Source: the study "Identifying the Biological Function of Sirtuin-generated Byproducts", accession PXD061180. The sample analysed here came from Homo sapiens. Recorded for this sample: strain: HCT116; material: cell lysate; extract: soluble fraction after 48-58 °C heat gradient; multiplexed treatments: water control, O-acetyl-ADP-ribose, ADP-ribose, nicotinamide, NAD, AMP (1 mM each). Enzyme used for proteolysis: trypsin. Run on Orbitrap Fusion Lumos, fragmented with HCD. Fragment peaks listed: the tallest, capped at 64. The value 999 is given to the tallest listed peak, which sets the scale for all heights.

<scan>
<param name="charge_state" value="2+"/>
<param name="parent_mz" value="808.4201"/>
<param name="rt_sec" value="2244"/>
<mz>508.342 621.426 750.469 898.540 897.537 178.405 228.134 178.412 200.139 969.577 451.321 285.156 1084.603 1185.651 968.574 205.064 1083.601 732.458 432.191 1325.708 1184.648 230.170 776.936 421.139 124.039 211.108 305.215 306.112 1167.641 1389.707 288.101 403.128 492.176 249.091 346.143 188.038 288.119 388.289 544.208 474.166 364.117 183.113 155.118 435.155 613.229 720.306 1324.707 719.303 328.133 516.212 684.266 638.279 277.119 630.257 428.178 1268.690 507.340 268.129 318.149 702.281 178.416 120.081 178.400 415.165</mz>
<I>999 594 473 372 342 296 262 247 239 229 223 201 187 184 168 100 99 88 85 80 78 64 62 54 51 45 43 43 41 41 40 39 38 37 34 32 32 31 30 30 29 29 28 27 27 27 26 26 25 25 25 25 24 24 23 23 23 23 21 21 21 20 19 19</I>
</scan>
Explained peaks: 451.321 is y1 +K(tmtpro), 508.342 is y2 +G, 621.426 is y3 +L, 750.469 is y4 +E, 897.537 is y5 +F, 968.574 is y6 +A, 1083.601 is y7 +D, 1184.648 is y8 +T, 228.134 is b2 +NL, 285.156 is b3 +G, 432.191 is b4 +M(ox), 719.303 is b7 +TDA, 732.458 is y4-H2O, 1324.707 is y10-CH4SO, 211.108 is b2-NH3, 268.129 is b3-NH3, 415.165 is b4-NH3, 516.212 is b5-NH3, 630.257 is b6-H2O, 702.281 is b7-NH3, 200.139 is a2, 205.064 is int GM(ox), 249.091 is int M(ox)T, 277.119 is int FE, 288.101 is int GM(ox)T-H2O, 288.119 is int TDA, 306.112 is int GM(ox)T, 318.149 is int LGM(ox), 364.117 is int M(ox)TD, 421.139 is int GM(ox)TD, 435.155 is int M(ox)TDA, 120.081 is Imm-F, 305.215 is intact tag, 898.540 is y5 M+1
Suggested sequence: NLGM(ox)TDAFELGK(tmtpro) [firm]
Formula: C64[13C]7H115N15[15N]2O23S
Calculated mass: 1614.8248 Da
Precursor error: +0.5 ppm
Intensity explained: 71%
Protein: Serpin B6 (SERPINB6, P35237)
Protein positions: 288-299
Organism: Homo sapiens
Measured neutral mass: 1614.826 Da
Order taken from the database: N1-L2